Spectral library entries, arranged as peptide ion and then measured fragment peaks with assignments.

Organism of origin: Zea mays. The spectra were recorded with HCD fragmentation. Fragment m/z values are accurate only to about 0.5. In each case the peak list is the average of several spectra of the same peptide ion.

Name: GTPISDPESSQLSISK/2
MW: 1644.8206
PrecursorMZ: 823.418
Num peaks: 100
129.44 11
130.23 3
147.21 4 y1+
159.11 5 b2+
183.18 76
184.17 7
185.13 3
199.16 5
201.18 4
210.15 3
211.13 29
212.14 7
216.27 5 y2-H2O+
227.21 8
234.20 17 y2+
238.12 20 b3-H2O+
239.13 3
256.08 7
280.24 5
298.23 17
299.21 4
314.30 4
341.23 8 a4+
342.24 3
347.28 5 y3+
369.31 5 b4+
395.27 13
396.38 3
413.30 55
414.29 12
416.27 3
434.30 13 y4+
435.32 4 y4+ 13C
438.35 5 b5-H2O+
456.44 3 b5+
485.30 4
503.06 3
511.34 4
529.33 7
538.46 13 y10++
547.44 9 y5+
548.44 5
553.37 6 b6-H2O+
554.39 3 b6-H2O+ 13C
571.40 3 b6+
596.44 4
598.25 4
603.46 3
614.46 3
624.57 4
639.49 4
642.40 7
643.52 3
675.53 5 y6+
693.49 3
711.46 5
712.46 3
713.55 3
726.71 3
729.38 6
735.70 8
738.26 4
744.64 43 y14++
745.56 11
757.39 4
762.48 8 y7+
763.61 4 y7+ 13C
806.49 3
808.48 3
814.67 5
826.40 4
842.58 3
844.53 8
845.53 4
849.53 12 y8+
850.47 6 y8+ 13C
901.64 3
931.54 3
941.58 3
978.60 4 y9+
1026.50 4
1027.67 3
1054.49 4
1057.59 7 y10-H2O+
1058.69 3
1075.66 100 y10+
1076.67 57 y10+ 13C
1077.69 14
1090.08 3
1190.64 17 y11+
1191.63 11 y11+ 13C
1192.70 3
1259.72 4 y12-H2O+
1277.70 57 y12+
1278.68 40 y12+ 13C
1279.68 14
1390.86 5 y13+
1391.87 5 y13+ 13C
1487.91 3 y14+
1488.84 3 y14+ 13C
P(correct): 99%

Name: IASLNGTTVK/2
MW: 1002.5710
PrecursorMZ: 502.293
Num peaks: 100
129.52 18
130.34 5
135.99 25
137.08 5
147.15 17 y1+
155.04 4
157.16 58 a2+
158.15 6
159.12 8
171.11 5
173.15 18
175.16 12
181.16 5
183.15 5
185.16 43 b2+
186.14 4
191.18 5
199.19 14
201.14 8
207.11 10
213.20 3
227.23 6
235.20 4
242.17 4
246.22 6 y2+
254.13 11 b3-H2O+
255.11 4
258.21 5
260.23 5
272.21 11 b3+
273.16 4
276.18 6
294.25 4
321.24 3
338.17 4
339.31 5
341.31 4
347.28 11 y3+
348.25 6
356.23 5
357.21 3
359.25 3
371.30 3
401.30 4
406.18 3
419.32 5
420.31 6
428.22 4
436.54 3
437.42 5
438.24 5
440.31 4
448.34 6 y4+
455.32 6
456.34 3
458.40 16
471.53 3
475.45 4
484.46 4
492.52 4
493.66 8 prec-H2O++
505.38 20 y5+
506.36 4 y5+ 13C
507.36 4
521.31 3
538.36 6 b6-H2O+
539.34 4
556.39 5 b6+
596.31 4
601.44 4
602.44 8 y6-NH3+
603.60 3 y6-NH3+ 13C
605.44 6
606.45 5
614.44 3
619.42 43 y6+
620.39 9 y6+ 13C
627.45 4
637.38 4
649.53 4
655.47 5
715.50 4 y7-NH3+
732.48 18 y7+
733.47 5 y7+ 13C
768.46 6
769.47 5
778.50 13
783.52 4
784.48 6
785.50 6
801.55 9 y8-H2O+
802.51 6
819.54 100 y8+
820.56 26 y8+ 13C
829.56 5
856.65 4
872.56 11 y9-H2O+
873.53 5
890.58 56 y9+
891.52 19 y9+ 13C
P(correct): 99%

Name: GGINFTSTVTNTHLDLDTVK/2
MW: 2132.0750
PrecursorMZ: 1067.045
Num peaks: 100
129.28 14
136.01 12
147.18 8 y1+
175.14 7
183.19 8
185.13 6
195.17 6
200.14 7 a3+
228.17 12 b3+
234.25 8
244.26 14
249.15 6
261.10 9
262.18 8
272.17 6
323.29 8
330.24 10 y3-NH3+
331.17 7
341.30 100
342.26 7 b4+
347.29 7 y3+
401.35 8
417.30 6
428.33 8
429.37 12
430.29 7
436.32 7
442.30 7
443.33 11
444.33 12 y4-H2O+
454.32 10
460.26 6
461.34 9 a5+
462.37 6
471.34 6 b5-H2O+
472.34 7 b5-NH3+
486.46 10
489.31 10 b5+
500.41 7
501.37 8
516.39 7
526.46 6
529.39 6
537.34 7
543.33 33
544.48 6
573.36 7 b6-NH3+
575.41 10 y5+
577.40 7
594.47 6
614.36 35
633.40 6
642.47 7
644.44 7
682.41 7
690.46 12 y6+
709.54 7
727.50 8
766.48 6
767.57 6
772.69 8
800.62 7
803.53 7 y7+
823.38 9
824.48 6
853.60 7
879.51 10
892.52 8
893.59 7
913.52 6
940.54 15 y8+
941.56 6 y8+ 13C
1041.67 9 y9+
1048.78 7
1049.58 7
1054.55 9
1058.44 8 prec-H2O++
1092.60 6 b11+
1094.56 6
1122.55 8
1133.47 6
1134.61 14
1155.76 8 y10+
1217.66 10
1239.74 6 y11-NH3+
1256.77 23 y11+
1257.74 9 y11+ 13C
1285.64 6
1345.71 7
1346.77 8
1355.75 9 y12+
1356.68 11
1416.73 19
1417.75 14
1418.82 9
1419.73 8
1456.82 9 y13+
1543.85 13 y14+
1644.98 13 y15+
1645.94 8 y15+ 13C
P(correct): 99%